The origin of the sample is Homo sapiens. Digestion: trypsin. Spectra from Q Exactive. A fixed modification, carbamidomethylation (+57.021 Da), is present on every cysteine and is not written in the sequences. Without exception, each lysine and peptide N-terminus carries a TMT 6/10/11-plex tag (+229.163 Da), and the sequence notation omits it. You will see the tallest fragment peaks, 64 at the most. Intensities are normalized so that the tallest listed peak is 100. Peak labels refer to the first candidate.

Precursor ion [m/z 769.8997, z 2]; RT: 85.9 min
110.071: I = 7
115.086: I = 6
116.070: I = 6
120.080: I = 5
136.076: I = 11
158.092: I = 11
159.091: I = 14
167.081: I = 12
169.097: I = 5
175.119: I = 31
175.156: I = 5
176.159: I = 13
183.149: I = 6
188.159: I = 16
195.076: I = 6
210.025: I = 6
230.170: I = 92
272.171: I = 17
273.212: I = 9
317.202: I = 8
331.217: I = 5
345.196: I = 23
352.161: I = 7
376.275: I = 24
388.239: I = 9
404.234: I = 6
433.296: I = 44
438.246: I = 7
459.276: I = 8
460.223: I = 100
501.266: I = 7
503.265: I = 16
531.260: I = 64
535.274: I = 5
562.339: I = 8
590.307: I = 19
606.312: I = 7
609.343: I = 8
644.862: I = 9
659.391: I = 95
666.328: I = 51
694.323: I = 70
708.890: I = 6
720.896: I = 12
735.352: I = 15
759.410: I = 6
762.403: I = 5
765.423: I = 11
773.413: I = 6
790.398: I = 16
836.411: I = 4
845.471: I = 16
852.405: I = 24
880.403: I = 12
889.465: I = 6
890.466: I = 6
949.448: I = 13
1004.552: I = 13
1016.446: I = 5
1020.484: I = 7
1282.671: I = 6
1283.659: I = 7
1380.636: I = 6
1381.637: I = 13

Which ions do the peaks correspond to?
[(376.275, "y1"), (433.296, "y2"), (562.339, "y3"), (659.391, "y4"), (845.471, "y5"), (345.196, "b1"), (460.223, "b2"), (531.260, "b3"), (694.323, "b4"), (880.403, "b5"), (317.202, "a1"), (503.265, "a3"), (666.328, "a4"), (852.405, "a5"), (136.076, "imm. Y"), (159.091, "imm. W"), (230.170, "tag ion")]

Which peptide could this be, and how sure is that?
DDAYWPEGK, almost certain, 99%

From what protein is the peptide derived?
Scaffold attachment factor B2 (SAFB2, Q14151), residues 738 to 746.

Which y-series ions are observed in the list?
y1, y2, y3, y4 and y5.

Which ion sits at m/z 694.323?
The peak at m/z 694.323 is assigned to b4, which represents the first 4 residues (DDAY), charge 1+.